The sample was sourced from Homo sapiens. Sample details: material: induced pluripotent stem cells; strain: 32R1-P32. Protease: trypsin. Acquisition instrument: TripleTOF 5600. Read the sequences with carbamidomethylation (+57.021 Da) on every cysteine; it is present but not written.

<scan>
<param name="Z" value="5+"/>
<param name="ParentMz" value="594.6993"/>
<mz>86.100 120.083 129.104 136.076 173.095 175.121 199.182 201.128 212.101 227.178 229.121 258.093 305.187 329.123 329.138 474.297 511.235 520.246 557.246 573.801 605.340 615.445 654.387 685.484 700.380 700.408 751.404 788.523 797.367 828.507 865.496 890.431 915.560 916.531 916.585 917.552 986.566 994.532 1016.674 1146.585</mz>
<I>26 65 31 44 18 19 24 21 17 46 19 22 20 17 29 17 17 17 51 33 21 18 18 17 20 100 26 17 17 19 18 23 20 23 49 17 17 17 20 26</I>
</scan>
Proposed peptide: LLVPCALDPPNPNCYVCASKPEVTVR
Confidence in the match: strong, 90%
Modified residues: only the fixed ones; Chemical formula: C129H209N35O39S3; Monoisotopic mass: 2968.4609 Da; Precursor mass error: -0.3 ppm; Explained intensity: 35%; Bond coverage: 8 of 25; Protein match: SUMO-activating enzyme subunit 2 (UBA2, Q9UBT2); Position in protein: 428-453; Neutral mass: 2968.460 Da; Order taken from the database: V3-N11, P12-V16, A18-S19, P21-E22, V23-V25
Fragment assignments: 136.076 -> Imm-Y | 175.121 -> y1 | 199.182 -> a2 | 227.178 -> b2 | 474.297 -> y4 | 573.801 -> y10^2+ | 700.408 -> y6 | 828.507 -> y7 | 890.431 -> y15^2+ | 986.566 -> y9 | 1146.585 -> y10